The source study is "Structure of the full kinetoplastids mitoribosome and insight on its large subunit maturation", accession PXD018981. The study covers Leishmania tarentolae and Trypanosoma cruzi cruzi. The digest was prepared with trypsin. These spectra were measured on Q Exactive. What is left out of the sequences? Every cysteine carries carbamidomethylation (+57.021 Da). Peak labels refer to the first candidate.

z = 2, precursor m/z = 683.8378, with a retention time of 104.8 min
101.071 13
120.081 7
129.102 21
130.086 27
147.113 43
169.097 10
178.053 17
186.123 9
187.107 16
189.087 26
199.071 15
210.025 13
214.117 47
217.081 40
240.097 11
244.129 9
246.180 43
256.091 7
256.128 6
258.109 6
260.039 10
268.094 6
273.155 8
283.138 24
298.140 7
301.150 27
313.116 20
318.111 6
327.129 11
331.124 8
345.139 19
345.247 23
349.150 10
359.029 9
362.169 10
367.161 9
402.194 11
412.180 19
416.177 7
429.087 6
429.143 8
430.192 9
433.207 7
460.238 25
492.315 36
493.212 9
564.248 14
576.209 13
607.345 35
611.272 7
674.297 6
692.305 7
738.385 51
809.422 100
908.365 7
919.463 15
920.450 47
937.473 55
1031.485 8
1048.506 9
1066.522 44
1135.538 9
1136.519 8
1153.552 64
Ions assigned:
immonium Q	101.071
immonium F	120.081
y1-H2O	129.102
y1-NH3	130.086
y1	147.113
internal VS-H2O	169.097
a3	186.123
internal VS	187.107
internal SE-CO	189.087
internal SE-H2O	199.071
b3	214.117
internal SE	217.081
internal EQ-H2O	240.097
internal GVS	244.129
y2	246.180
internal EQ	258.109
a4	273.155
b4-H2O	283.138
b4	301.150
internal AMD	318.111
internal SEQ-H2O	327.129
internal SEQ	345.139
y3	345.247
internal DFV	362.169
a5	402.194
b5-H2O	412.180
internal SEQA	416.177
b5	430.192
y8-H2O 2+	460.238
y4	492.315
internal MDFV	493.212
y5	607.345
b7-H2O	611.272
y6	738.385
y7	809.422
y8-H2O	919.463
y8-NH3	920.450
y8	937.473
y9-H2O	1048.506
y9	1066.522
y10-H2O	1135.538
y10-NH3	1136.519
y10	1153.552
Peptide: GGVSEQAMDFVVK (prob. 99%)
Modified residues: none; Molecular formula: C59H95N15O20S; Mass error: +0.9 ppm; Share of listed intensity explained: 84%; Precursor neutral mass: 1365.661 Da